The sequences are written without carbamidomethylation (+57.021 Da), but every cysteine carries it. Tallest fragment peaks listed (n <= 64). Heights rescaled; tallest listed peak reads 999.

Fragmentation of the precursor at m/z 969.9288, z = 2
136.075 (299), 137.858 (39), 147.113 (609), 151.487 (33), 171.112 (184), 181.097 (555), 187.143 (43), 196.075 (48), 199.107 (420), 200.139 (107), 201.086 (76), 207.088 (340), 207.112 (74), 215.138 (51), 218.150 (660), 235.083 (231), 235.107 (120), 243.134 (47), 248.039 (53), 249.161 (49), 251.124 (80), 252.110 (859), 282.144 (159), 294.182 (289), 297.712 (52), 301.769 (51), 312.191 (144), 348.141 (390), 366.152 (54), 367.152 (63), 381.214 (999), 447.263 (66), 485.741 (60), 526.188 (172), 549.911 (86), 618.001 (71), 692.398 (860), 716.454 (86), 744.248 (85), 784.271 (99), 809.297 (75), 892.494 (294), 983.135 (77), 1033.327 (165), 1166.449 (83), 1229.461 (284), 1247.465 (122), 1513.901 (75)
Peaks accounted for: 147.113 [y1]; 218.150 [y2]; 381.214 [y3]; 692.398 [y6]; 252.110 [b2]; 366.152 [b3]; 526.188 [b4]; 744.248 [b6]; 1033.327 [b8]; 1247.465 [b10]; 200.139 [y2-H2O]; 235.083 [b2-NH3]; 348.141 [b3-H2O]; 809.297 [b7-CH4SO]; 1229.461 [b10-H2O]; 171.112 [internal-TP-CO]; 181.097 [internal-TP-H2O]; 187.143 [internal-LT-CO]; 199.107 [internal-TP]; 201.086 [internal-AE]; 207.112 [internal-YA-CO]; 215.138 [internal-LT]; 235.107 [internal-YA]; 294.182 [internal-LTP-H2O]; 312.191 [internal-LTP]; 136.075 [imm(Y)]
ID: HNNCM[+15.9949]AECLTPTIYAK
Confidence: almost certain, 99%
Also possible: nothing close
Mods: oxidation on M5
Elemental formula: C80H127N23O27S3
Monoisotopic mass: 1937.8434 Da
Mass error: -0.2 ppm
Cleavages seen: 9 of 15
Organism: Mus musculus
Precursor neutral mass: 1937.843 Da
Stretches of unproven order: H1-N2, M5-A6, E7-C8, L9-T10, P11-I13

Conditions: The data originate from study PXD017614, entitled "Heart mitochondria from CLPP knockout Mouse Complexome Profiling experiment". Organism: Mus musculus. Digestion protease: trypsin. Spectrometer: Q Exactive. Note that fragments of known charge are reported as if singly charged.